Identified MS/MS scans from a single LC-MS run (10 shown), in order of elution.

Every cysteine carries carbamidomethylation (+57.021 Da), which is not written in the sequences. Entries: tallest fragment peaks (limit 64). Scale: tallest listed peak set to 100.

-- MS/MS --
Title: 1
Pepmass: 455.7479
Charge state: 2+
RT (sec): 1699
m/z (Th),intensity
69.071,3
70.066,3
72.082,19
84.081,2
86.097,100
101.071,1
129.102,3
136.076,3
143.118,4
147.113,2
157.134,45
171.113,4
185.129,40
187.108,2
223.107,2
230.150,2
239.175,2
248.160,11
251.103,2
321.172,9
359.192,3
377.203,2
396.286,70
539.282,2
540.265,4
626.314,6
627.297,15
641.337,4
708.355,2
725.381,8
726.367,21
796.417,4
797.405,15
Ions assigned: 147.113 = y_1 +K | 248.160 = y_2 +T | 377.203 = y_3 +Q(deam) | 540.265 = y_4 +Y | 627.297 = y_5 +S | 726.367 = y_6 +V | 797.405 = y_7 +A | 185.129 = b_2 +IA | 129.102 = y_1-H2O | 230.150 = y_2-H2O | 359.192 = y_3-H2O | 708.355 = y_6-H2O | 157.134 = a_2 | 143.118 = int. AV-CO | 171.113 = int. AV | 187.108 = int. VS | 223.107 = int. SY-CO | 251.103 = int. SY | 72.082 = imm V | 84.081 = imm K-NH3 | 86.097 = imm L/I | 136.076 = imm Y
Candidates, best first:
- IAVSYQ(deam)TK (confidence 0.99)
Molecular formula: C41H67N9O14
Theoretical neutral mass: 909.4807 Da
Error: +0.5 ppm
Source protein: Tumor necrosis factor (TNF, P01375)
Position in protein: 159-166
Organism: Homo sapiens

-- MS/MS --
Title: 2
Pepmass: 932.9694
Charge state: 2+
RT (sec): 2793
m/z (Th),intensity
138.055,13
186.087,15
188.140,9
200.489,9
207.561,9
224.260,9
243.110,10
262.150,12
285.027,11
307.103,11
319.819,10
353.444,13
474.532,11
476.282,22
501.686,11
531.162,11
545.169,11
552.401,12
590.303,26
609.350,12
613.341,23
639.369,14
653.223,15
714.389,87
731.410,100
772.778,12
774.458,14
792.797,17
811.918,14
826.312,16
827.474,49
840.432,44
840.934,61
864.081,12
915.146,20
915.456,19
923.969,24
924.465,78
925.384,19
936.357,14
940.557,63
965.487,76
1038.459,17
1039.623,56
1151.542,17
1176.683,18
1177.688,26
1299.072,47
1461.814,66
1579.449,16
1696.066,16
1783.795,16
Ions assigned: 262.150 = y_2 +SR | 476.282 = y_4 +TI | 613.341 = y_5 +H | 714.389 = y_6 +T | 827.474 = y_7 +L | 940.557 = y_8 +L | 1039.623 = y_9 +V | 1176.683 = y_10 +H | 639.369 = y_11++ +T | 1461.814 = y_13 +PS | 731.410 = y_13++ | 826.312 = b_8 | 925.384 = b_9 +V | 1038.459 = b_10 +L | 1151.542 = b_11 +L | 923.969 = parent-H2O++ | 1177.688 = y_10 isotope
Candidates, best first:
- GQ(deam)GCPSTHVLLTHTISR (confidence 0.99)
Molecular formula: C78H129N25O26S
Theoretical neutral mass: 1863.9261 Da
Error: -1.0 ppm
Source protein: Tumor necrosis factor (TNF, P01375)
Position in protein: 142-158
Organism: Homo sapiens

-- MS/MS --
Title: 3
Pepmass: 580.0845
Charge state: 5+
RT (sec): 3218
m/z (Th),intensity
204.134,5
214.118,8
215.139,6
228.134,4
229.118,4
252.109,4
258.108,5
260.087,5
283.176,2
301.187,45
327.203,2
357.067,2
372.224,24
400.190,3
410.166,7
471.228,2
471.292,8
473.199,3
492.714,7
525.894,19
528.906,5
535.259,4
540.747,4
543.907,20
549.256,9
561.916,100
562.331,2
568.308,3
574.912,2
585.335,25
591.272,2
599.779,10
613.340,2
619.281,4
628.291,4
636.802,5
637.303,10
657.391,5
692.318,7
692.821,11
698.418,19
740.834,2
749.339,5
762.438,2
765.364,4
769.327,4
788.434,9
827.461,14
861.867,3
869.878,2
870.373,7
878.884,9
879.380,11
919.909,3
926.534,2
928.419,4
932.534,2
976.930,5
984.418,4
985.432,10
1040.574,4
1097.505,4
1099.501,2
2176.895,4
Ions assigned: 204.134 = y_2 +GK | 301.187 = y_3 +P | 372.224 = y_4 +A | 471.292 = y_5 +V | 585.335 = y_6 +N | 698.418 = y_7 +I | 827.461 = y_8 +E | 926.534 = y_9 +V | 1040.574 = y_10 +N | 252.109 = b_2 +NH | 769.327 = b_6 | 984.418 = b_8 +SQ | 492.714 = b_8++ | 1097.505 = b_9 +L | 549.256 = b_9++ | 599.779 = b_10++ +T | 400.190 = b_10+++ | 628.291 = b_11++ +G | 692.318 = b_12++ +Q | 749.339 = b_13++ +N | 528.906 = b_14+++ +S | 878.884 = b_16++ +GD | 928.419 = b_17++ +V | 619.281 = b_17+++ | 985.432 = b_18++ +N | 1099.501 = b_20++ +VE | 283.176 = y_3-H2O | 568.308 = y_6-NH3 | 540.747 = b_9-NH3++ | 591.272 = b_10-NH3++ | 740.834 = b_13-NH3++ | 869.878 = b_16-H2O++ | 870.373 = b_16-NH3++ | 919.909 = b_17-NH3++ | 976.930 = b_18-NH3++ | 214.118 = int. VN | 215.139 = int. LT | 228.134 = int. IN | 229.118 = int. VE | 260.087 = int. SGD | 327.203 = int. INV | 692.821 = b_12++ isotope | 879.380 = b_16++ isotope
Candidates, best first:
- NHKEEMSQLTGQNSGDVNVEINVAPGK isolated at M+1 (confidence 0.90)
Molecular formula: C119H195N37O45S
Theoretical neutral mass: 2894.3828 Da
Source protein: Keratin, type I cytoskeletal 9 (KRT9, P35527)
Position in protein: 291-317
Organism: Homo sapiens

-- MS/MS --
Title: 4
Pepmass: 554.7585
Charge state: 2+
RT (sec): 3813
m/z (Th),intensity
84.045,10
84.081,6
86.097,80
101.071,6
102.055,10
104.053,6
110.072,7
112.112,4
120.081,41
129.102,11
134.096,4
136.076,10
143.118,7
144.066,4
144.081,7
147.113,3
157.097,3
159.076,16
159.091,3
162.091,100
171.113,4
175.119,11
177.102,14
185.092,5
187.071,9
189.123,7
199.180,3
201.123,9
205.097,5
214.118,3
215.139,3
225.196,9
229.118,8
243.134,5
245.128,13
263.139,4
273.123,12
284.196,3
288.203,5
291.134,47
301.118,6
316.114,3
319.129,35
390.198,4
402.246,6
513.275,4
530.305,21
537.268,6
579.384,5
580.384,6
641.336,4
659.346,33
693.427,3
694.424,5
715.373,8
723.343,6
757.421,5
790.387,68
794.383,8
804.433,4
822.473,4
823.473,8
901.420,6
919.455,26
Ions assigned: 175.119 = y_1 +R | 288.203 = y_2 +L | 402.246 = y_3 +N | 530.305 = y_4 +Q | 659.346 = y_5 +E | 790.387 = y_6 +M | 319.129 = b_2 +(ac)-FE | 513.275 = y_4-NH3 | 641.336 = y_5-H2O | 901.420 = y_7-H2O | 301.118 = b_2-H2O | 162.091 = a_1 | 291.134 = a_2 | 84.045 = imm E-H2O | 86.097 = imm L/I | 101.071 = imm Q | 102.055 = imm E | 104.053 = imm M | 120.081 = imm F
Candidates, best first:
- (ac)-FEMEQNLR (confidence 0.99)
Molecular formula: C47H73N13O16S
Theoretical neutral mass: 1107.5019 Da
Error: +0.5 ppm
Source protein: Keratin, type I cytoskeletal 9 (KRT9, P35527)
Position in protein: 243-250
Organism: Homo sapiens

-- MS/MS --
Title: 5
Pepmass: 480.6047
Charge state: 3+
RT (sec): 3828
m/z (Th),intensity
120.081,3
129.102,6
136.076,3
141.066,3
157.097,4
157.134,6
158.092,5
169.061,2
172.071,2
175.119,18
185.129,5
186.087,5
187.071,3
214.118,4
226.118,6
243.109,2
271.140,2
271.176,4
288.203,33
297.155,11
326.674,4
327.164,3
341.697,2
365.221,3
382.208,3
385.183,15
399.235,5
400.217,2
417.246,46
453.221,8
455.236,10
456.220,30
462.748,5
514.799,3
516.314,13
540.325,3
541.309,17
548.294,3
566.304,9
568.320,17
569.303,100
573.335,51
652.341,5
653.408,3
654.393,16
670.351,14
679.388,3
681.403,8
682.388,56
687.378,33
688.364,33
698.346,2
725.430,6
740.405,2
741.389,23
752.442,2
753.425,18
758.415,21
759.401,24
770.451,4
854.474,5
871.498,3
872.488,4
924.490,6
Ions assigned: 175.119 = y_1 +R | 288.203 = y_2 +L | 417.246 = y_3 +E | 516.314 = y_4 +V | 573.335 = y_5 +G | 687.378 = y_6 +N | 758.415 = y_7 +A | 871.498 = y_8 +L | 462.748 = b_9++ | 158.092 = y_1-NH3 | 271.176 = y_2-NH3 | 399.235 = y_3-H2O | 400.217 = y_3-NH3 | 670.351 = y_6-NH3 | 740.405 = y_7-H2O | 741.389 = y_7-NH3 | 854.474 = y_8-NH3 | 129.102 = int. GV-CO | 157.097 = int. GV | 157.134 = int. AL-CO | 172.071 = int. NG | 185.129 = int. AL | 186.087 = int. AN | 243.109 = int. ANG | 271.140 = int. NGV
Candidates, best first:
- (carb)-RANALLANGVELR (confidence 0.90)
Molecular formula: C60H106N22O19
Theoretical neutral mass: 1438.8005 Da
Error: -5.7 ppm
Source protein: Tumor necrosis factor (TNF, P01375)
Position in protein: 108-120
Organism: Homo sapiens

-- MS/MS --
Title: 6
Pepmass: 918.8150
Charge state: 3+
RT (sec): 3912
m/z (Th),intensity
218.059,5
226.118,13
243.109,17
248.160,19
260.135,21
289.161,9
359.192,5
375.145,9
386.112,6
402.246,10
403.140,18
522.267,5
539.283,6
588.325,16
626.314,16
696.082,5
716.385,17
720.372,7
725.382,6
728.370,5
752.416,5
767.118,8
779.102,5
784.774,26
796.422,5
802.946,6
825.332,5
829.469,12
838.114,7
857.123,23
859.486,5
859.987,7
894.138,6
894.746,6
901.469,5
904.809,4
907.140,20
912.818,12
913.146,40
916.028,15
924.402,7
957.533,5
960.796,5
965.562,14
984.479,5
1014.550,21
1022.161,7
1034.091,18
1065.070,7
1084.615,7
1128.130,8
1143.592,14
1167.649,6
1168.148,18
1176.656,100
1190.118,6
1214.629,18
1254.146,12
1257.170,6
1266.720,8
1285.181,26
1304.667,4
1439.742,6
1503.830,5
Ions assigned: 248.160 = y_2 +TK | 539.283 = y_4 +YQ | 626.314 = y_5 +S | 725.382 = y_6 +V | 796.422 = y_7 +A | 1503.830 = y_13 | 752.416 = y_13++ | 802.946 = y_14++ +T | 859.486 = y_15++ +L | 916.028 = y_16++ +L | 965.562 = y_17++ +V | 1034.091 = y_18++ +H | 1084.615 = y_19++ +T | 1128.130 = y_20++ +S | 1176.656 = y_21++ +P | 838.114 = y_22+++ +C | 1285.181 = y_23++ +G | 857.123 = y_23+++ | 243.109 = b_3 +GQG | 403.140 = b_4 +C | 825.332 = b_8 | 924.402 = b_9 +V | 1065.070 = b_20++ | 1190.118 = b_22++ +SY | 1254.146 = b_23++ +Q | 1304.667 = b_24++ +T | 359.192 = y_3-NH3 | 1167.649 = y_21-H2O++ | 1168.148 = y_21-NH3++ | 386.112 = b_4-NH3 | 375.145 = a_4 | 912.818 = parent-H2O+++ | 913.146 = parent-NH3+++ | 218.059 = int. GC | 522.267 = int. PSTHV | 859.987 = y_15++ isotope
Candidates, best first:
- GQGCPSTHVLLTHTISRIAVSYQTK (confidence 0.99)
Molecular formula: C119H196N36O37S
Theoretical neutral mass: 2753.4283 Da
Error: -1.9 ppm
Source protein: Tumor necrosis factor (TNF, P01375)
Position in protein: 142-166
Organism: Homo sapiens

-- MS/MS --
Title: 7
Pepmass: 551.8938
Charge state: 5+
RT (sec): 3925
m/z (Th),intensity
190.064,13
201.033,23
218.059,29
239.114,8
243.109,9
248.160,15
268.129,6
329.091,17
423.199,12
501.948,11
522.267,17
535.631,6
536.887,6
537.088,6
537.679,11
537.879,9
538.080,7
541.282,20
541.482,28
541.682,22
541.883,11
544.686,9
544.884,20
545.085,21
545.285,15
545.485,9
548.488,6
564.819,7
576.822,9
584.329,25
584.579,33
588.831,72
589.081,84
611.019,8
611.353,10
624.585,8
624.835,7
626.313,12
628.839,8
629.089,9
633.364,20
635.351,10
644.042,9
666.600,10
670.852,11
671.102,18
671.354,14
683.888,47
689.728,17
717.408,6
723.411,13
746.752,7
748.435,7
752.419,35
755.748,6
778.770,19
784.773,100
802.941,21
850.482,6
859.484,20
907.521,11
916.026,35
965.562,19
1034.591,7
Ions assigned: 248.160 = y_2 +TK | 626.313 = y_5 +SYQ | 576.822 = y_10++ | 633.364 = y_11++ +I | 683.888 = y_12++ +T | 752.419 = y_13++ +H | 501.948 = y_13+++ | 802.941 = y_14++ +T | 535.631 = y_14+++ | 859.484 = y_15++ +L | 916.026 = y_16++ +L | 611.019 = y_16+++ | 965.562 = y_17++ +V | 644.042 = y_17+++ | 689.728 = y_18+++ +H | 723.411 = y_19+++ +T | 784.773 = y_21+++ +PS | 243.109 = b_3 +GQG | 850.482 = y_15-H2O++ | 423.199 = int. PSTH | 522.267 = int. PSTHV | 635.351 = int. PSTHVL | 611.353 = y_16+++ isotope
Candidates, best first:
- GQGCPSTHVLLTHTISRIAVSYQTK isolated at M+1 (confidence 0.90)
Molecular formula: C119H196N36O37S
Theoretical neutral mass: 2753.4283 Da
Source protein: Tumor necrosis factor (TNF, P01375)
Position in protein: 142-166
Organism: Homo sapiens

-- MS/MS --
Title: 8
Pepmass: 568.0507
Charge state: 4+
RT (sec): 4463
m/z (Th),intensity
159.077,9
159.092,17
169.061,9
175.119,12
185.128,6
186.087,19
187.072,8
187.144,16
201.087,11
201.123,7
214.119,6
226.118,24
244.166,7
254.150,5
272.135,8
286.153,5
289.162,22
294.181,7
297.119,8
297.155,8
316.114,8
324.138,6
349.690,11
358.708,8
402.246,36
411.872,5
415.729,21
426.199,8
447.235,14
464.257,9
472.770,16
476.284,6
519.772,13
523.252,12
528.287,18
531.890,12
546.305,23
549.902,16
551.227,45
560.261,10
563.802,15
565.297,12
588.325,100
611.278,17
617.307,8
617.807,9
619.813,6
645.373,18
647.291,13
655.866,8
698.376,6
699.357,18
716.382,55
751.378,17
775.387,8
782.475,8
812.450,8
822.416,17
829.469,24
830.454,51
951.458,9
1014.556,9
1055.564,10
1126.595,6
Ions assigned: 175.119 = y_1 +R | 289.162 = y_2 +N | 402.246 = y_3 +L | 588.325 = y_4 +W | 716.382 = y_5 +Q | 829.469 = y_6 +L | 1014.556 = y_8 +GQ | 447.235 = b_4 | 546.305 = b_5 +V | 645.373 = b_6 +V | 358.708 = b_7++ +A | 830.454 = b_8 +N | 415.729 = b_8++ | 464.257 = b_9++ +P | 1055.564 = b_10 +Q | 528.287 = b_10++ | 1126.595 = b_11 +A | 563.802 = b_11++ | 272.135 = y_2-NH3 | 286.153 = y_4-NH3++ | 699.357 = y_5-NH3 | 519.772 = b_10-NH3++ | 619.813 = b_12-NH3++ | 159.077 = int. EG-CO | 169.061 = int. EG-H2O | 186.087 = int. AN | 187.072 = int. EG | 201.087 = int. AE | 226.118 = int. PQ | 297.155 = int. PQA | 426.199 = int. PQAE | 611.278 = int. PQAEGQ | 159.092 = imm W
Candidates, best first:
- (ac)-PVAHVVANPQAEGQLQWLNR (confidence 0.99)
Molecular formula: C101H157N31O29
Theoretical neutral mass: 2268.1763 Da
Error: -1.2 ppm
Source protein: Tumor necrosis factor (TNF, P01375)
Position in protein: 88-107
Organism: Homo sapiens

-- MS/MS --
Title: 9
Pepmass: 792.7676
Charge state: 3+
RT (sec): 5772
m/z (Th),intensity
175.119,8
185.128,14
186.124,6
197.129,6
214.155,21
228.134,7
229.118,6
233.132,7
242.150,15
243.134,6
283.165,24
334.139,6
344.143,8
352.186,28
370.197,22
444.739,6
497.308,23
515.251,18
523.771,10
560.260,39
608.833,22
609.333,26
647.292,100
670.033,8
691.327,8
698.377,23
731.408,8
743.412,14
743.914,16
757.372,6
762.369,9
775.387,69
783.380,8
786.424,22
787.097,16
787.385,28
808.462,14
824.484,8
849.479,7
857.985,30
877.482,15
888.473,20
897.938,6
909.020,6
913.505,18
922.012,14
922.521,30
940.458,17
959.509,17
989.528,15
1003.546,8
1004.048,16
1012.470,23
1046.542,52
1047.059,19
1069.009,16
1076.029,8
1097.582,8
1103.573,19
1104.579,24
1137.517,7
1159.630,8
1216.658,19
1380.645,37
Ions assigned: 175.119 = y_1 +R | 560.260 = y_4 +PCQ | 647.292 = y_5 +S | 775.387 = y_6 +K | 888.473 = y_7 +I | 444.739 = y_7++ | 959.509 = y_8 +A | 1046.542 = y_9 +S | 523.771 = y_9++ | 1159.630 = y_10 +L | 743.412 = y_13++ +VNL | 857.985 = y_15++ +TK | 922.012 = y_16++ +Q | 1003.546 = y_17++ +Y | 1047.059 = y_18++ +S | 698.377 = y_18+++ | 185.128 = b_2 +IA | 909.020 = b_17++ | 757.372 = y_6-H2O | 849.479 = y_15-NH3++ | 913.505 = y_16-NH3++ | 787.097 = parent-NH3+++ | 228.134 = int. NL | 743.914 = y_13++ isotope | 922.521 = y_16++ isotope | 1004.048 = y_17++ isotope
Candidates, best first:
- IAVSYQTKVNLLSAIKSPCQR (confidence 0.90)
Molecular formula: C104H178N30O31S
Theoretical neutral mass: 2375.2995 Da
Error: -7.8 ppm
Source protein: Tumor necrosis factor (TNF, P01375)
Position in protein: 159-179
Organism: Homo sapiens

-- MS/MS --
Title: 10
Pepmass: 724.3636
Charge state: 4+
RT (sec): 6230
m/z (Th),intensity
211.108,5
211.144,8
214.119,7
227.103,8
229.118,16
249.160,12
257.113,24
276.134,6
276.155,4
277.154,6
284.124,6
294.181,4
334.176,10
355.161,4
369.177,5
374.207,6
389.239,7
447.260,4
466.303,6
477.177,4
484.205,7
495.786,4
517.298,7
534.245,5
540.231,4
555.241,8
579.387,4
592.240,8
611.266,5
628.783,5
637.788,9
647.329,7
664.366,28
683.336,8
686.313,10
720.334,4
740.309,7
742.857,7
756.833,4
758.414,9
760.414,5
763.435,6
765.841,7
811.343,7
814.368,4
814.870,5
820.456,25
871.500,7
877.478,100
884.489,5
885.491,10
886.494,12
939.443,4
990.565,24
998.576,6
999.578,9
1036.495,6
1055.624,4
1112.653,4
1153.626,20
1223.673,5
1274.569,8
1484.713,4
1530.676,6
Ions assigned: 276.155 = y_2 +EK | 389.239 = y_3 +L | 517.298 = y_4 +Q | 664.366 = y_5 +F | 763.435 = y_6 +V | 820.456 = y_7 +G | 877.478 = y_8 +G | 990.565 = y_9 +L | 495.786 = y_9++ | 1153.626 = y_10 +Y | 814.870 = b_14++ | 214.119 = int. GGV | 284.124 = int. PEG | 334.176 = int. YLG | 355.161 = int. PEGA | 374.207 = int. PIY | 447.260 = int. IYLG | 484.205 = int. PEGAE | 555.241 = int. PEGAEA
Candidates, best first:
- (carb)-ETPEGAEAKPWYEPIYLGGVFQLEK (confidence 0.90)
Molecular formula: C135H196N30O41
Theoretical neutral mass: 2893.4174 Da
Error: +2.7 ppm
Source protein: Tumor necrosis factor (TNF, P01375)
Position in protein: 180-204
Organism: Homo sapiens

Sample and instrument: The sample comes from Homo sapiens. Sample conditions: strain: A549; material: cells; treatment: TNF-alpha; extract: FLAG-TNF receptor complex pull-down, in-gel digestion; method: SILAC labelling; fraction: 8. Digest: trypsin. The fragments were produced by HCD.